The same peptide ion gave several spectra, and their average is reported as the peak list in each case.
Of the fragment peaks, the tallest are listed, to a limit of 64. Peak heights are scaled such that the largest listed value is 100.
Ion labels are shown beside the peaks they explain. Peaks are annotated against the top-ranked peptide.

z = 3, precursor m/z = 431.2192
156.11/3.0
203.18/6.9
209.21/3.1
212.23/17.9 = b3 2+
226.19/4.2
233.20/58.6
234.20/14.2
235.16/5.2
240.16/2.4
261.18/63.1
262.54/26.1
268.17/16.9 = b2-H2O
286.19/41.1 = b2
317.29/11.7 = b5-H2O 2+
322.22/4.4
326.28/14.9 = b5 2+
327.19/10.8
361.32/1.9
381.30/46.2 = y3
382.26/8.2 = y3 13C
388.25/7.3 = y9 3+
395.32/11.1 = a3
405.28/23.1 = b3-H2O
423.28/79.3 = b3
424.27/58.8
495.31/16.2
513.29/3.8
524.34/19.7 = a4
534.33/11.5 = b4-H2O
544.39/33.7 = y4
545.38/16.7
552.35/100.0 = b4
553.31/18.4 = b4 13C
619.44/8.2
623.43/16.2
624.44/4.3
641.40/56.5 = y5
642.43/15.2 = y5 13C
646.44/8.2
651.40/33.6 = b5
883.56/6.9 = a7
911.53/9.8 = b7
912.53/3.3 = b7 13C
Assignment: ERHEVPYYAK (prob. 99%)
Formula: C59H86N16O17
Monoisotopic mass: 1290.6357 Da
Stretches of unproven order: Y8-K10

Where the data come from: Material from Zea mays was analysed. Which fragmentation method? HCD. Low-resolution MS/MS; allow 0.5 m/z on fragment masses.